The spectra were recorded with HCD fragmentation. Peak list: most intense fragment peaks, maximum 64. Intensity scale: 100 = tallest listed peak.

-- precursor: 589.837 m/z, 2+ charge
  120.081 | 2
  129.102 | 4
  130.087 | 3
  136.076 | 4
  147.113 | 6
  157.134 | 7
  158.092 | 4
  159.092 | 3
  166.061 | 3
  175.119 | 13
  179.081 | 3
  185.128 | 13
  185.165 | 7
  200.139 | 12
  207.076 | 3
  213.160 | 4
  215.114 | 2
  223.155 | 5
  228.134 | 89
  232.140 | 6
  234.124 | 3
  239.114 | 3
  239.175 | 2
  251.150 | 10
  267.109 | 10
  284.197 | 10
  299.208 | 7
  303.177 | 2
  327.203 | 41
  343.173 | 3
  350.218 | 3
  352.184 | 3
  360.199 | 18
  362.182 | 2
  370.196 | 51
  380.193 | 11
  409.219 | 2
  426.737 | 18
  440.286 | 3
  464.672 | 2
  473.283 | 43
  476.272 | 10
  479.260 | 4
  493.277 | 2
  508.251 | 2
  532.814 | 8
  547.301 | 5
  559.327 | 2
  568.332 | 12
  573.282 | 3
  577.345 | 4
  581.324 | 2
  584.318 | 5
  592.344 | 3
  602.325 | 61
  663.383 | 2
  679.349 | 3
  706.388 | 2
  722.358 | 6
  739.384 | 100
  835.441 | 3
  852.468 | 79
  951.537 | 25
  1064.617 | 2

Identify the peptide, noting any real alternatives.
[Carbamyl]-ALVLHELGAGR
ID confidence: 99%
Not ruled out: -

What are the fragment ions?
175.119 y1+ | 232.140 y2+ | 303.177 y3+ | 360.199 y4+ | 473.283 y5+ | 602.325 y6+ | 739.384 y7+ | 370.196 y7++ | 852.468 y8+ | 426.737 y8++ | 951.537 y9+ | 476.272 y9++ | 1064.617 y10+ | 532.814 y10++ | 228.134 b2+ | 327.203 b3+ | 440.286 b4+ | 577.345 b5+ | 706.388 b6+ | 158.092 y1-NH3+ | 215.114 y2-NH3+ | 343.173 y4-NH3+ | 584.318 y6-H2O+ | 722.358 y7-NH3+ | 835.441 y8-NH3+ | 200.139 a2+ | 299.208 a3+ | 581.324 prec-NH3++ | 185.165 int(LV-CO) | 213.160 int(LV) | 223.155 int(LH-CO) | 239.114 int(HE-CO) | 251.150 int(LH) | 267.109 int(HE) | 350.218 int(VLH) | 362.182 int(LHE-H2O) | 380.193 int(LHE) | 479.260 int(VLHE) | 493.277 int(LHEL)